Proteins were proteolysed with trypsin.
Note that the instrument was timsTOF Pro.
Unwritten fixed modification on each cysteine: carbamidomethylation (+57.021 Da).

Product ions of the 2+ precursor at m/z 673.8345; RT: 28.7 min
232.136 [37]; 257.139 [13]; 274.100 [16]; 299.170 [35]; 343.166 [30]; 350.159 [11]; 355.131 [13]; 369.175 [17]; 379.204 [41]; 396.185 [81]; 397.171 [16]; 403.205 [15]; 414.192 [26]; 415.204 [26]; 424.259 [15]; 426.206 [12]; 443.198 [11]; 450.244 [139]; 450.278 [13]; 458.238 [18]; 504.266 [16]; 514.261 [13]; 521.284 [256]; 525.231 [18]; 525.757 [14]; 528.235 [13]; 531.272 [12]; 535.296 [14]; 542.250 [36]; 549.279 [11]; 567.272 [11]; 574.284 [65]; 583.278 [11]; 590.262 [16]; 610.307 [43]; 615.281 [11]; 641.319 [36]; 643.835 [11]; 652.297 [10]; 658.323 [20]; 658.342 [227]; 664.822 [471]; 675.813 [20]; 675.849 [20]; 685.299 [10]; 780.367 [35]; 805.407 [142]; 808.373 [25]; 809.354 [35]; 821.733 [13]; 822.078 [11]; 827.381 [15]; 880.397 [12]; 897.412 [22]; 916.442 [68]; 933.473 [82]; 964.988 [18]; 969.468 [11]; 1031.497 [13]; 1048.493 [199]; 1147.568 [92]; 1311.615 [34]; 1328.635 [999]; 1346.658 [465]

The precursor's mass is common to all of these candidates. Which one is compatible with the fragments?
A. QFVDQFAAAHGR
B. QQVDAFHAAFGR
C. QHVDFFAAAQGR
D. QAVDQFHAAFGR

Pick D, QAVDQFHAAFGR. Matched b and y ion counts: 1 for A, 9 for B, 2 for C and 15 for D.

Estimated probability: 99%
Peak labels: 232.136 y2 | 299.170 b3 | 379.204 y3 | 396.185 b4-H2O | 397.171 b4-NH3 | 403.205 y7^2 | 414.192 b4 | 450.244 y4 | 504.266 y5-NH3 | 514.261 a5 | 521.284 y5 | 525.231 b5-NH3 | 542.250 b5 | 574.284 y10^2 | 641.319 y6-NH3 | 658.342 y6 | 664.822 precursor-H2O^2 | 805.407 y7 | 808.373 b7-H2O | 809.354 b7-NH3 | 880.397 b8-NH3 | 897.412 b8 | 916.442 y8-NH3 | 933.473 y8 | 1048.493 y9 | 1147.568 y10 | 1346.658 precursor